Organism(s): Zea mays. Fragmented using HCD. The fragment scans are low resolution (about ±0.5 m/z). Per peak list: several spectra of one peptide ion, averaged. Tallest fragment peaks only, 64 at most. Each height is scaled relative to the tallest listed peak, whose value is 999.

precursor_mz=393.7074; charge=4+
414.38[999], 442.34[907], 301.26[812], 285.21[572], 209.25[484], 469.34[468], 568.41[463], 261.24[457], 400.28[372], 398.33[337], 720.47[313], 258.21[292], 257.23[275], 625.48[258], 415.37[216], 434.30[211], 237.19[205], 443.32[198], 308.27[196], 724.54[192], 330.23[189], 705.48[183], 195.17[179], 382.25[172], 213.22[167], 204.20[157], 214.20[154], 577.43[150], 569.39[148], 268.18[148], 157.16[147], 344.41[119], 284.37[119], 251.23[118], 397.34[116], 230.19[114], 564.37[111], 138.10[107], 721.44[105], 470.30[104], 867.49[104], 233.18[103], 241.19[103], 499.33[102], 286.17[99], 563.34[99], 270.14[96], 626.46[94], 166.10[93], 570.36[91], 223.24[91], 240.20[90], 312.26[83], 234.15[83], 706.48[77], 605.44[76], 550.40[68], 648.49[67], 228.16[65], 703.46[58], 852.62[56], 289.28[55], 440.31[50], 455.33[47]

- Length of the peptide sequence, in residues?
  A total of 14 residues.

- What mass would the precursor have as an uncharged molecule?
  1570.800 Da, found by subtracting 1.00728 from the m/z and multiplying the difference by 4.

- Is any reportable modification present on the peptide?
  No reportable modification.

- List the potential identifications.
  RTALYDFHVAHGGK
How sure: 99%

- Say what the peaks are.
  204.20 (y2+), 240.20 (b2-H2O+), 241.19 (b2-NH3+), 258.21 (b2+), 261.24 (y3+), 301.26 (a3+), 312.26 (b3-NH3+), 398.33 (y4+), 414.38 (a4+), 434.30 (b7++), 442.34 (b4+), 443.32 (b4+ isotope), 469.34 (y5+), 470.30 (y5+ isotope), 550.40 (y6-H2O+), 568.41 (y6+), 569.39 (y6+ isotope), 577.43 (a5+), 605.44 (b5+), 703.46 (b6-NH3+), 705.48 (y7+), 706.48 (y7+ isotope), 720.47 (b6+), 721.44 (b6+ isotope), 852.62 (y8+), 867.49 (b7+)

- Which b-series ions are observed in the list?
  b2, b4, b5, b6 and b7.

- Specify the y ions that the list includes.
  y2, y3, y4, y5, y6, y7 and y8.

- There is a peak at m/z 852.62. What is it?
  m/z 852.62 represents y8+, namely the last 8 residues (FHVAHGGK), charge 1+.